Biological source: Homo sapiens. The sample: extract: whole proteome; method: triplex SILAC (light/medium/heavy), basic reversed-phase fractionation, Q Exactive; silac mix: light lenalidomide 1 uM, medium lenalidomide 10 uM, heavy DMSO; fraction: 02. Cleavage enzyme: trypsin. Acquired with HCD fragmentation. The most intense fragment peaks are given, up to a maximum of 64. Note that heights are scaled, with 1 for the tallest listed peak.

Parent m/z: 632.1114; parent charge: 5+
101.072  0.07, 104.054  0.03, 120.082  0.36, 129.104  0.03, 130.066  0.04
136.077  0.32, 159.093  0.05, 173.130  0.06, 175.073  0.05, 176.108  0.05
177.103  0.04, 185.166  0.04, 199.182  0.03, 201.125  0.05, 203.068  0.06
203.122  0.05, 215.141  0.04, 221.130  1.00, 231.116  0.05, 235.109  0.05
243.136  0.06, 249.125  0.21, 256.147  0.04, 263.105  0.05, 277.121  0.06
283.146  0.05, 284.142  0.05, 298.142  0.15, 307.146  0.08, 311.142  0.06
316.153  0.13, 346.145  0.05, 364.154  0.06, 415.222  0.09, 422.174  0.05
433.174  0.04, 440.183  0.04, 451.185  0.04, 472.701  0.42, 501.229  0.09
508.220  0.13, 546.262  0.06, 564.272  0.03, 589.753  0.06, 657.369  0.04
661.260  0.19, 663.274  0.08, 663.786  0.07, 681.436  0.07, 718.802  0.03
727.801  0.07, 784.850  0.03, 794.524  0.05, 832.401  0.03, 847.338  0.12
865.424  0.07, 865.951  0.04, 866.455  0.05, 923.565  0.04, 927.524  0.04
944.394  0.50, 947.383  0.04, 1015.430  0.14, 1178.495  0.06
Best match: TFDSIVMDPKKDVLIEFYAPWC(+57.02)GHC(+57.02)K [high]
Mods: carbamidomethylation on C22 and carbamidomethylation on C25; Theoretical neutral mass: 3155.4919 Da; Precursor mass error: +9.1 ppm; Matched intensity: 85%; Cleavages seen: 11 of 25; From protein: Protein disulfide-isomerase A4 (PDIA4, P13667); Location: 534-559; Protein's organism: Homo sapiens; Stretches of unproven order: T1-F2, V6-F17, G23-H24, C25-K26
Marked peaks:
  104.05 M immonium
  120.08 F immonium
  129.10 y1-18
  136.08 Y immonium
  159.09 W immonium
  173.13 internal SI-28
  175.07 internal DS-28
  201.13 internal SI
  203.07 internal DS
  215.14 internal IE-28
  221.13 a2
  231.12 b2-18
  235.11 internal YA
  243.14 internal IE
  249.13 b2
  256.15 internal PW-28
  263.11 internal FD
  277.12 internal EF
  283.15 internal FY-28
  284.14 internal PW
  298.14 internal DSI-18
  307.15 y2
  311.14 internal FY
  316.15 internal DSI
  346.15 b3-18
  364.15 b3
  415.22 internal DSIV
  422.17 internal EFY-18
  433.17 b4-18
  440.18 internal EFY
  451.19 b4
  472.70 y7^2
  501.23 y4
  508.22 y8^2
  546.26 b5-18
  564.27 b5
  589.75 y9^2
  661.26 y5
  681.44 internal PKKDVL
  718.80 y11-18^2
  847.34 y6
  944.39 y7
  1015.43 y8
  1178.50 y9